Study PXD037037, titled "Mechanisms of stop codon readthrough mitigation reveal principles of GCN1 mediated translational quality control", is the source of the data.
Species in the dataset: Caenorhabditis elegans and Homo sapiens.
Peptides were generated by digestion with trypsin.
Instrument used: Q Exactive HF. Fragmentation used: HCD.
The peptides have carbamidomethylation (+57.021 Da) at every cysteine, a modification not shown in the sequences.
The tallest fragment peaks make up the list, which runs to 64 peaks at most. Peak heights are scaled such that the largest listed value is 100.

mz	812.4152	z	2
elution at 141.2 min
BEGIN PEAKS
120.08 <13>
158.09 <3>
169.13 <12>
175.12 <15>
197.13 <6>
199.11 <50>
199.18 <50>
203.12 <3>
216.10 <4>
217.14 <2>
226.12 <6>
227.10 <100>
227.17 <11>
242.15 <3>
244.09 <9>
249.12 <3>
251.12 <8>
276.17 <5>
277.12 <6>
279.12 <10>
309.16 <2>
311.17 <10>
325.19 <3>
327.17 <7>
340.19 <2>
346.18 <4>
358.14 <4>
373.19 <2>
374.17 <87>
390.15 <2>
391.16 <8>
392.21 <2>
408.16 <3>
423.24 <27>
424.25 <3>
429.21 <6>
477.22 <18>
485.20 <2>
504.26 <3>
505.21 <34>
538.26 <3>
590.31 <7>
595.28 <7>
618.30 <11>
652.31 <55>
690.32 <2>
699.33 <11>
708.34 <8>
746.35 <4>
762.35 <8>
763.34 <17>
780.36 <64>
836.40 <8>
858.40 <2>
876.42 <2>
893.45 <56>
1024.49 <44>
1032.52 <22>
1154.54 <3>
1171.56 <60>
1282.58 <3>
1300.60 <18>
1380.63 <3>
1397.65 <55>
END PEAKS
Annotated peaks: 120.08 F immonium, 158.09 y1-NH3, 175.12 y1, 199.11 int(PE-CO), 199.18 a2, 227.10 int(PE), 227.17 b2, 242.15 int(IQ), 249.12 int(FT), 251.12 int(FM-CO), 276.17 y2, 277.12 int(EF), 279.12 int(FM), 340.19 int(IPE), 373.19 int(MIQ), 374.17 int(PEF), 390.15 int(EFM-H2O), 408.16 int(EFM), 423.24 y3, 505.21 int(PEFM), 538.26 y4, 595.28 y5, 618.30 int(PEFMI), 652.31 y6, 690.32 y12-H2O++, 699.33 y12++, 746.35 int(PEFMIQ), 762.35 y7-H2O, 763.34 y7-NH3, 780.36 y7, 876.42 y8-NH3, 893.45 y8, 1024.49 y9, 1154.54 y10-NH3, 1171.56 y10, 1282.58 y11-H2O, 1300.60 y11, 1380.63 y12-NH3, 1397.65 y12
Potential peptides:
- IIPEFMIQGGDFTR | 99%
Chemical formula: C74H114N18O21S
Mass error: +2.0 ppm
Bond coverage: 12 of 13
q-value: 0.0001
Order not shown by the fragments: none